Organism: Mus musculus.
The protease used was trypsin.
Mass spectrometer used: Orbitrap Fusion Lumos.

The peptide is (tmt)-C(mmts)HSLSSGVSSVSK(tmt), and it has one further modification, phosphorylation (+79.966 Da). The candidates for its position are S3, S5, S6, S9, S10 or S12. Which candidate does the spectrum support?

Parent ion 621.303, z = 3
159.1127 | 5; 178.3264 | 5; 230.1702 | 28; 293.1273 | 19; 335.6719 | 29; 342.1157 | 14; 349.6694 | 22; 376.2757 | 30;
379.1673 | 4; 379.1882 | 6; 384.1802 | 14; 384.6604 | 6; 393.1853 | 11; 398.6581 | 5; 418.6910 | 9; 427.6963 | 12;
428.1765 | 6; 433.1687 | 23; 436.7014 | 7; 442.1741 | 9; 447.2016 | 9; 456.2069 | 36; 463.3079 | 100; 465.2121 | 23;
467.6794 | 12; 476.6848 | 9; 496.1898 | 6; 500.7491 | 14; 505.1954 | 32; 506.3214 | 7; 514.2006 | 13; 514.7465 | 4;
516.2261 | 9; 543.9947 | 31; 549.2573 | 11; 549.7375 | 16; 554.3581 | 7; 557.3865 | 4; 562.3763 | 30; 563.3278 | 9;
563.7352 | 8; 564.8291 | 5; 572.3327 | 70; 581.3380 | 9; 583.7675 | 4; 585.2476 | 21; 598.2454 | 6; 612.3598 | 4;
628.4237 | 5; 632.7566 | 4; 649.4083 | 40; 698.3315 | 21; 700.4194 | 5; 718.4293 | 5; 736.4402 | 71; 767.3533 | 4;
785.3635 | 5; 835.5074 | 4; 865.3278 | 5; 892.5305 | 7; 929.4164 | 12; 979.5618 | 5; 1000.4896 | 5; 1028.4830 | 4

Checked against b3 2+ at 342.1157 and b4 2+ at 398.6581: S3 fits, no fit for S5. The signal assigned to b3 2+ at 342.1157, b5 2+ at 442.1741 and y8 at 979.5618 is compatible with S3 and not with S6. b3 2+ at 342.1157, b7 2+ at 514.2006 and y5 at 736.4402 can be matched with the modification on S3, but not with it on S9. The site turns out to be S3: (tmt)-C(mmts)HS(ph)LSSGVSSVSK(tmt).

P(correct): 0.99
Peak identities:
  230.1702 intact tag
  293.1273 b3-H3PO4 2+
  342.1157 b3 2+
  349.6694 b4-H3PO4 2+
  376.2757 y1
  379.1673 b1
  393.1853 b5-H3PO4 2+
  398.6581 b4 2+
  433.1687 b5-H2O 2+
  436.7014 b6-H3PO4 2+
  442.1741 b5 2+
  463.3079 y2
  465.2121 b7-H3PO4 2+
  476.6848 b6-H2O 2+
  505.1954 b7-H2O 2+
  514.2006 b7 2+
  514.7465 b8-H3PO4 2+
  516.2261 b2
  562.3763 y3
  563.7352 b8 2+
  581.3380 y10-H2O 2+
  585.2476 b3-H3PO4
  598.2454 b9-H2O 2+
  649.4083 y4
  698.3315 b4-H3PO4
  718.4293 y5-H2O
  736.4402 y5
  785.3635 b5-H3PO4
  835.5074 y6
  865.3278 b5-H2O
  892.5305 y7
  929.4164 b7-H3PO4
  979.5618 y8
  1028.4830 b8-H3PO4